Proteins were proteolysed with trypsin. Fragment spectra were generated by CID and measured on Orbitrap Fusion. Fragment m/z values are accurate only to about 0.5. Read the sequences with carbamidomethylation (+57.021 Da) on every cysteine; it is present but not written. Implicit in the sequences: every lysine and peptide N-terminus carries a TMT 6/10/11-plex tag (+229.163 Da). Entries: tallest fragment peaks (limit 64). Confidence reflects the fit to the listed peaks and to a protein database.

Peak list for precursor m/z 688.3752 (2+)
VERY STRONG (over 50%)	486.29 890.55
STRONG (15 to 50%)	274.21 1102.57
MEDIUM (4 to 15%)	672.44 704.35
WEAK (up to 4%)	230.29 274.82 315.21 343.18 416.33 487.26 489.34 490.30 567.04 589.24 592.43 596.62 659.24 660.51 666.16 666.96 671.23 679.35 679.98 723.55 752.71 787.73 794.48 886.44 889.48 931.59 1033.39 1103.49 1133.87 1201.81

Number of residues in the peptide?
10 residues in total.

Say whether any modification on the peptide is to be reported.
Nope.

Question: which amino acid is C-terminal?
R, arginine.

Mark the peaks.
y2 = 274.21 | b1 = 343.18 | y4 = 486.29 | y4 iso1 = 487.26 | b2 = 490.30 | b3 = 589.24 | y6 = 672.44 | p-H2O(2+) = 679.35 | b4 = 704.35 | b6 = 890.55 | y9 = 1033.39 | b8 = 1102.57 | b8 iso1 = 1103.49

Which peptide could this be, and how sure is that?
IFVDADPDVR 99%

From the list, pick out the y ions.
y2, y4, y6 and y9.

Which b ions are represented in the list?
b1, b2, b3, b4, b6 and b8.